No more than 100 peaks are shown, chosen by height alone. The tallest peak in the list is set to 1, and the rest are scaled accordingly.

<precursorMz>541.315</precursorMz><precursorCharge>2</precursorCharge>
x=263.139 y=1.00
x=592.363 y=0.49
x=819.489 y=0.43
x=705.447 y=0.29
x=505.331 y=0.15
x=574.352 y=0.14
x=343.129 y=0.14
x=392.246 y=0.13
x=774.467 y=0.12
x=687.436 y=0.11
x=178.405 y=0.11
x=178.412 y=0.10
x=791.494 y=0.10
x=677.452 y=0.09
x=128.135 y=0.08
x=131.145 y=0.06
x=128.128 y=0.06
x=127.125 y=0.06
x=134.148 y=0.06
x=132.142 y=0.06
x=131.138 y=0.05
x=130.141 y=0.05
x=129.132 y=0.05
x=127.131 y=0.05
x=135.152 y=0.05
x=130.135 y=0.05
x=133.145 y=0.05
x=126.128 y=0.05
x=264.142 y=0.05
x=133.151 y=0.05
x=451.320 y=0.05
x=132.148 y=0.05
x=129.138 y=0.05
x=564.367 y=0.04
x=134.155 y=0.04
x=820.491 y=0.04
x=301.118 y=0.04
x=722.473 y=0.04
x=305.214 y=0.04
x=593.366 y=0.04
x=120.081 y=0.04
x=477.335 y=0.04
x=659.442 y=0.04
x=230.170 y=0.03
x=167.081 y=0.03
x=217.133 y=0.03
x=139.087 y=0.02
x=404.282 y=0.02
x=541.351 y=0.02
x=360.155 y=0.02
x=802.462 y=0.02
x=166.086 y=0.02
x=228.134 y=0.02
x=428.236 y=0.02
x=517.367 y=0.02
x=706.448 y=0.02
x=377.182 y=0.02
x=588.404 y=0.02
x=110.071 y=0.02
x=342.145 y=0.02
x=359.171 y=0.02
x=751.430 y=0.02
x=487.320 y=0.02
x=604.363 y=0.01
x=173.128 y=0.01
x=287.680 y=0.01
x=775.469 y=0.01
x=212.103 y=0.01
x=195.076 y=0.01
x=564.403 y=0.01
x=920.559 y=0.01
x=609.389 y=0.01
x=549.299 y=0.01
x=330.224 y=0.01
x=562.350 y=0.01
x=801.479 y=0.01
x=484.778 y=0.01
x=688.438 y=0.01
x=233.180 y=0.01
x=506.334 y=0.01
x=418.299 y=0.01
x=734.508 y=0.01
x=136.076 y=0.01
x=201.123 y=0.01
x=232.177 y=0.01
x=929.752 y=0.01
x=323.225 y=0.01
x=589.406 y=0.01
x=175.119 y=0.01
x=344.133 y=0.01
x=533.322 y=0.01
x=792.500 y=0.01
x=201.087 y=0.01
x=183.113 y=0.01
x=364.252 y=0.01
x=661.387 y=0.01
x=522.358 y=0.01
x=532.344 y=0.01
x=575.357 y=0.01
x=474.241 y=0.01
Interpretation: (tmtpro)-SLSLNPF
Probability: 0.99
Competing matches: n/a
Modifications: a TMTpro tag on the N-terminus; Monoisotopic mass: 1080.6140 Da; Matched intensity: 79%; Backbone bonds with an ion: 6 of 6; Precursor neutral mass: 1080.615 Da; Order taken from the database: none
Peak labels: 120.081 is immonium F, 126.128 is reporter ion, 127.125 is reporter ion, 127.131 is reporter ion, 128.128 is reporter ion, 128.135 is reporter ion, 129.132 is reporter ion, 129.138 is reporter ion, 130.135 is reporter ion, 130.141 is reporter ion, 131.138 is reporter ion, 131.145 is reporter ion, 132.142 is reporter ion, 132.148 is reporter ion, 133.145 is reporter ion, 133.151 is reporter ion, 134.148 is reporter ion, 134.155 is reporter ion, 135.152 is reporter ion, 166.086 is y1, 173.128 is internal-LS-CO, 183.113 is internal-LS-H2O, 201.123 is internal-LS, 212.103 is internal-NP, 228.134 is internal-LN, 263.139 is y2, 264.142 is y2 isotope, 305.214 is whole tag, 359.171 is y3-H2O, 360.155 is y3-NH3, 364.252 is a1, 377.182 is y3, 392.246 is b1, 477.335 is a2, 487.320 is b2-H2O, 505.331 is b2, 506.334 is b2 isotope, 564.367 is a3, 574.352 is b3-H2O, 575.357 is b3-H2O isotope, 592.363 is b3, 593.366 is b3 isotope, 677.452 is a4, 687.436 is b4-H2O, 688.438 is b4-H2O isotope, 705.447 is b4, 706.448 is b4 isotope, 791.494 is a5, 792.500 is a5 isotope, 801.479 is b5-H2O, 802.462 is b5-NH3, 819.489 is b5, 820.491 is b5 isotope

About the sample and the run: This one is from Homo sapiens. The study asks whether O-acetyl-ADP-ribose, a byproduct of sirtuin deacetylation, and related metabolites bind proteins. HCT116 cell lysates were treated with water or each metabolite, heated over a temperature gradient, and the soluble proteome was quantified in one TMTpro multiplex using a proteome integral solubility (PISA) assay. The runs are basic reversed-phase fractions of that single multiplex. The protease used was trypsin. Spectra were recorded on Orbitrap Fusion Lumos using HCD fragmentation.